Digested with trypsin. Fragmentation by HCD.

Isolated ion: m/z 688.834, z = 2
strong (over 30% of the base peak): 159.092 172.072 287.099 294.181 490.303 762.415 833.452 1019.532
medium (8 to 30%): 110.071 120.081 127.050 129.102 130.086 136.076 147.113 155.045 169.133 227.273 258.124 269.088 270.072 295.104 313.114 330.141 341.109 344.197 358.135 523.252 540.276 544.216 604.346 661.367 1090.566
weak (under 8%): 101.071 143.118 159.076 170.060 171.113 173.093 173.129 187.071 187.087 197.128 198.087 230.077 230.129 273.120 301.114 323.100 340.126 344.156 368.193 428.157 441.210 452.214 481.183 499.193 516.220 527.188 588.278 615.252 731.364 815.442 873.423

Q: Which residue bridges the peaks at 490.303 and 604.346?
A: Subtraction gives 114.043, which matches the residue mass of asparagine (N) (114.043).

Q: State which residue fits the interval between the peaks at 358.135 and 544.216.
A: gap=186.081; residue=tryptophan (W); residue mass=186.079

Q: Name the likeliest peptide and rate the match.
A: GNDAWATGNPVFK
Conf.: 0.99

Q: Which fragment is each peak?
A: 833.452 [y8], 287.099 [b3], 490.303 [y4], 1019.532 [y9], 762.415 [y7], 159.092 [imm W], 172.072 [b2], 294.181 [y2], 661.367 [y6], 358.135 [b4], 341.109 [b4-NH3], 147.113 [y1], 270.072 [b3-NH3], 120.081 [imm F], 129.102 [y1-H2O], 269.088 [b3-H2O], 330.141 [a4], 544.216 [b5], 344.197 [internal-PVF], 155.045 [b2-NH3], 258.124 [internal-AW], 604.346 [y5], 1090.566 [y10], 130.086 [y1-NH3], 169.133 [internal-PV-CO], 197.128 [internal-PV], 340.126 [b4-H2O], 527.188 [b5-NH3], 273.120 [internal-TGN], 301.114 [internal-NDA], 230.129 [internal-AW-CO], 368.193 [internal-GNPV], 615.252 [b6], 159.076 [internal-TG], 344.156 [internal-ATGN], 187.071 [internal-DA], 516.220 [a5], 815.442 [y8-H2O], 173.093 [internal-AT], 230.077 [internal-ND]

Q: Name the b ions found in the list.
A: b2, b3, b4, b5 and b6.

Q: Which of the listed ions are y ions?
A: y1, y2, y4, y5, y6, y7, y8, y9 and y10.